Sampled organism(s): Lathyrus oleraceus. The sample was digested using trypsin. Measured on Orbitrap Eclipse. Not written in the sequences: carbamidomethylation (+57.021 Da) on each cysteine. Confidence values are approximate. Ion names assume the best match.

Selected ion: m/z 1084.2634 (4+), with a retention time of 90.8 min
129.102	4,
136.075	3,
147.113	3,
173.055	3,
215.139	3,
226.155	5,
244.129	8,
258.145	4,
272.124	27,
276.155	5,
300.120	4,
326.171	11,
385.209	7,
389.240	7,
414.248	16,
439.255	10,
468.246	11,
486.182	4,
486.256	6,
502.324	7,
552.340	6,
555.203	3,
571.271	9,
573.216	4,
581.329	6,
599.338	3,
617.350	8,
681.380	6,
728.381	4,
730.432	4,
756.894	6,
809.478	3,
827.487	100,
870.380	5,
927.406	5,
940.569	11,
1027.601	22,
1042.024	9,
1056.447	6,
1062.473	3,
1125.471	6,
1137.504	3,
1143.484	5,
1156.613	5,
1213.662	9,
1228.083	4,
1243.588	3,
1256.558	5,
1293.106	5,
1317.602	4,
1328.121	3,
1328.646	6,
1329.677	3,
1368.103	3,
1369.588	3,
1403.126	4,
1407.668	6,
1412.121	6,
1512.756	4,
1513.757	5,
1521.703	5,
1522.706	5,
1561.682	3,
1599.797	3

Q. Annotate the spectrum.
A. 129.102 is y1-H2O | 136.075 is imm Y | 147.113 is y1 | 173.055 is b2 | 215.139 is internal IT | 226.155 is internal PK | 244.129 is a3 | 258.145 is y2-H2O | 272.124 is b3 | 276.155 is y2 | 300.120 is internal PSD | 326.171 is internal PLD | 385.209 is b4 | 389.240 is y3 | 414.248 is y7^2 | 439.255 is internal LPLD | 468.246 is b5-H2O | 486.182 is internal PSDGE | 486.256 is b5 | 502.324 is y4 | 552.340 is internal PLDLL | 571.271 is internal PKEES | 573.216 is internal PSDGES | 581.329 is b6-H2O | 599.338 is b6 | 617.350 is y5 | 681.380 is internal PLDLLE | 728.381 is b7 | 730.432 is y6 | 756.894 is y14^2 | 809.478 is y7-H2O | 827.487 is y7 | 940.569 is y8 | 1027.601 is y9 | 1042.024 is y19^2 | 1213.662 is y11 | 1228.083 is y22^2 | 1328.121 is y24^2 | 1368.103 is b25^2 | 1403.126 is b26-NH3^2 | 1521.703 is b14 | 1522.706 is b14 iso1 | 1561.682 is b15-NH3 | 1599.797 is y15

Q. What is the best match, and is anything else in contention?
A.
1. DGVITLEADKNSYDGTAENEEPKEESPSDGESLPLDLLEK: near certain